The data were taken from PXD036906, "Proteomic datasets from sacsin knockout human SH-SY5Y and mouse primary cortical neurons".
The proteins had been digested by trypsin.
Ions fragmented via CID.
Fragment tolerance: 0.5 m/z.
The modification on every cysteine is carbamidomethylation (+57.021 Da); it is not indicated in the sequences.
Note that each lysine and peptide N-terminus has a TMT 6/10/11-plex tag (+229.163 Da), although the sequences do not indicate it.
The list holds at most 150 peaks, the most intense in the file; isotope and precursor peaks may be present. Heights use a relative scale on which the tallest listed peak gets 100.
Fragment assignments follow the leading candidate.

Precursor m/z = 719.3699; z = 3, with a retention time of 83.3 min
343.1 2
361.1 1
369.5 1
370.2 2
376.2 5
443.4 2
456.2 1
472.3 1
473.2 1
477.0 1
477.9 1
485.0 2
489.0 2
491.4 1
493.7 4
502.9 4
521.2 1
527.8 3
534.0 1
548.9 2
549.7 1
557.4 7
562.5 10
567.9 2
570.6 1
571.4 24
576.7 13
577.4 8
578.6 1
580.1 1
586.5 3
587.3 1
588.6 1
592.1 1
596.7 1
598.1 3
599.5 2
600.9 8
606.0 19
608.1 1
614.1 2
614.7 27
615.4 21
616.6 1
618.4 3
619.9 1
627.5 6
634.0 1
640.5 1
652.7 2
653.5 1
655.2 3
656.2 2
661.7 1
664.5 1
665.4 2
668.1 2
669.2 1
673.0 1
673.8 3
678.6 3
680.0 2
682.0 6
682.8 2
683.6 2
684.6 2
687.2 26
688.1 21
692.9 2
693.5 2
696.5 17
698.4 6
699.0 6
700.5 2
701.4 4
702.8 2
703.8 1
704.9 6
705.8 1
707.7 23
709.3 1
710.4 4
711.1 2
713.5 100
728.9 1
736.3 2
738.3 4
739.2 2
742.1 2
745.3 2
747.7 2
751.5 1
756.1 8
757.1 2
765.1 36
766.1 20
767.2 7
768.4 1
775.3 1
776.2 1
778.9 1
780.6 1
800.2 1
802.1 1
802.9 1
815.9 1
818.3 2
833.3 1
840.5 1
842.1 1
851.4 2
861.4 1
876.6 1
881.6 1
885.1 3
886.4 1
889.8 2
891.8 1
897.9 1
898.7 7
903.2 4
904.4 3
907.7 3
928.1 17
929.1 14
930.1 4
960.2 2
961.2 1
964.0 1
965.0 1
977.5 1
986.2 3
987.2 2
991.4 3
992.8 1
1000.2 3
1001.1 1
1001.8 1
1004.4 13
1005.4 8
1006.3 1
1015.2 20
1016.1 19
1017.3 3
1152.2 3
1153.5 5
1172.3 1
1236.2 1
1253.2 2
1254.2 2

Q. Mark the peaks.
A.
y5+	765.1
y6+ +Y	928.1
y7+ +S	1015.2
y8+ +H	1152.2
y8++	576.7
b4+	598.1
b5+ +G	655.2
b8+ +TFT	1004.4
b9++ +H	571.4
b10++ +S	614.7
b11++ +Y	696.5
b15++	991.4
b6-H2O+	738.3
b11-H2O++	687.2
precursor-H2O+++	713.5
b6-H2O+ iso1	739.2
y5+ iso1	766.1
b8+ iso1	1005.4

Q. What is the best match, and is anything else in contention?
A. LLAAGTFTHSYPFCWR - 0.99

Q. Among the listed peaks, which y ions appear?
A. y5, y6, y7 and y8.

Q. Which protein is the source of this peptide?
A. Isoleucine--tRNA ligase, cytoplasmic (Iars1, Q8BU30), residues 387 to 402.